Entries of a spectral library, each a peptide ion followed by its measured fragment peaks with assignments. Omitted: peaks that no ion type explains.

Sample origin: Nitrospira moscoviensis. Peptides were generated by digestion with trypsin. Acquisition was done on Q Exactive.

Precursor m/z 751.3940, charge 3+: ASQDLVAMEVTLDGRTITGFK
351.202 39 y3
402.164 57 b4
452.255 46 y4
784.416 41 y14²⁺
819.935 70 y15²⁺
879.505 98 y8
994.530 52 y9
1107.605 36 y10
1208.652 100 y11
1307.728 38 y12
1436.781 41 y13
Estimated confidence: very strong

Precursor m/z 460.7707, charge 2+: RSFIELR
84.045 16 imm(E-H2O)
86.097 100 imm(L/I)
102.056 14 imm(E)
112.088 26 imm(R-NH3)
120.081 61 imm(F)
157.109 15 y1-H2O
158.093 26 y1-NH3
175.119 84 y1
207.113 12 int. SF-CO
227.114 7 b2-NH3
235.108 6 int. SF
271.176 15 y2-NH3
288.204 98 y2
391.211 9 b3
417.246 5 y3
451.765 6 precursor-H2O²⁺
452.258 29 precursor-NH3²⁺
476.300 9 a4
487.267 5 b4-NH3
504.292 12 b4
530.333 5 y4
605.341 21 a5
616.311 12 b5-NH3
633.337 50 b5
677.401 7 y5
718.422 5 a6
746.421 8 b6
764.430 16 y6
Estimated confidence: very strong